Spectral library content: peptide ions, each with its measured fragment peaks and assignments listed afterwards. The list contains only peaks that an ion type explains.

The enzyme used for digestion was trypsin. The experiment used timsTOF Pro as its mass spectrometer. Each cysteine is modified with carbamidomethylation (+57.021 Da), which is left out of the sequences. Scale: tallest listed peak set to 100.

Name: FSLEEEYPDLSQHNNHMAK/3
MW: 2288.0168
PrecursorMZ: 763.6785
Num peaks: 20
388.133 9 EEE internal
477.230 5 b4
501.218 4 LEEE internal
590.284 6 y10^2
685.647 5 y17^3
687.310 20 y12-H2O^2
779.334 5 b13-H2O^2
833.871 8 y14-NH3^2
897.888 4 y15-H2O^2
898.405 4 y15-NH3^2
906.905 25 y15^2
1027.949 6 y17^2
1062.462 12 y18-H2O^2
1294.596 12 y11
1391.643 100 y12
1554.716 30 y13
1683.748 39 y14
1923.828 28 b16-NH3
1941.830 49 y16
2141.947 13 y18
Reliability: 0.99